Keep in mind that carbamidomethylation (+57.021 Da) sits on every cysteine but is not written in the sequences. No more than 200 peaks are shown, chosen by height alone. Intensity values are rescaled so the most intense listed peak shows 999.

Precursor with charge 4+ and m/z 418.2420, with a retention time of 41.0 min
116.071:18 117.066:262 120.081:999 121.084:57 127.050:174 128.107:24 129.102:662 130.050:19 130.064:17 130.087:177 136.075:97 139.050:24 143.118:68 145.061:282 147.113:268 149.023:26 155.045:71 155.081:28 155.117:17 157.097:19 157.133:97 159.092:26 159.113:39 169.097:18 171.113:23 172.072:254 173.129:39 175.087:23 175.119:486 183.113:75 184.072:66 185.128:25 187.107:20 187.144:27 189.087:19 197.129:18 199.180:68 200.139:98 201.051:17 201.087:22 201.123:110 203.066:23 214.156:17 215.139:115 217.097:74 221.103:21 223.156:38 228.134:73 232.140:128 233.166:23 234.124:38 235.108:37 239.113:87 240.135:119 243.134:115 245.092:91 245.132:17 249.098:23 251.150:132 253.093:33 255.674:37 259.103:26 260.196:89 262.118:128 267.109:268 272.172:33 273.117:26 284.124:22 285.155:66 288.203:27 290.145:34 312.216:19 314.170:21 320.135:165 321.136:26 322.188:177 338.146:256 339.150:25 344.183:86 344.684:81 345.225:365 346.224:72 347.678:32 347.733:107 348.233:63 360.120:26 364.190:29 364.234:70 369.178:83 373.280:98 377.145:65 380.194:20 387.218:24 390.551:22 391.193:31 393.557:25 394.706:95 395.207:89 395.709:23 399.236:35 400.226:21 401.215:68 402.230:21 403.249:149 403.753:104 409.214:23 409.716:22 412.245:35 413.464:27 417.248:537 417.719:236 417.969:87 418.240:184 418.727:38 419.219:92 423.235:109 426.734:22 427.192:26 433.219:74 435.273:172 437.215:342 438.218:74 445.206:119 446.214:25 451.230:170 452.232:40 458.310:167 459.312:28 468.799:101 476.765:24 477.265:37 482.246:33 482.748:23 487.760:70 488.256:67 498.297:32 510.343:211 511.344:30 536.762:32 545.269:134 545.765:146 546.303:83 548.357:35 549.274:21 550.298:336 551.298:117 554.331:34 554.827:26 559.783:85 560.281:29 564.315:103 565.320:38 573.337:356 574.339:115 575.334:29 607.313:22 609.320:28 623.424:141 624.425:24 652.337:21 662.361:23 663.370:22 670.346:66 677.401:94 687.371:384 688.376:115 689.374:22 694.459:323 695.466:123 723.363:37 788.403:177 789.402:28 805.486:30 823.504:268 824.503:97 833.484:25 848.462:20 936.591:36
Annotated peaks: 129.10 (y1-H2O), 130.09 (y1-NH3), 147.11 (y1), 187.14 (y3++), 217.10 (b3++), 255.67 (y4++), 260.20 (y2), 312.22 (y5++), 347.73 (y6++), 348.23 (y6++ isotope), 373.28 (y3), 403.25 (y7-H2O++), 403.75 (y7-H2O++ isotope), 418.24 (precursor++++), 433.22 (b11+++), 510.34 (y4), 511.34 (y4 isotope), 623.42 (y5), 624.43 (y5 isotope), 694.46 (y6), 695.47 (y6 isotope), 805.49 (y7-H2O), 823.50 (y7), 824.50 (y7 isotope)
Peptide candidates:
#1 RM[Oxidation]ETLLSEAIHLIK [90%]
Bonds covered: 8 of 13
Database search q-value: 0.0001
Source protein: Coiled-coil domain-containing protein 178 (Ccdc178, Q8CDV0)
Neutral mass: 1668.939 Da
Probable second peptide in the scan: HEAIKDSVTHLFDR, charge 4, m/z 417.72; its peaks: 175.12 (y1), 267.11 (b2), 290.15 (y2), 338.15 (b3), 437.22 (y3), 451.23 (b4), 550.30 (y4), 788.40 (y6)

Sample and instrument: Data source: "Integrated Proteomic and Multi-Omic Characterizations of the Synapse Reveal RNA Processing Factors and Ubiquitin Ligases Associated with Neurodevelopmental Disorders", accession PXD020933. The study covers Homo sapiens and Mus musculus. Conditions of this sample: strain: hiPSC-derived induced neurons; material: induced neurons; time: 3 weeks; extract: postsynaptic density fraction. The digestion used trypsin. Instrument = Q Exactive; fragmentation = HCD.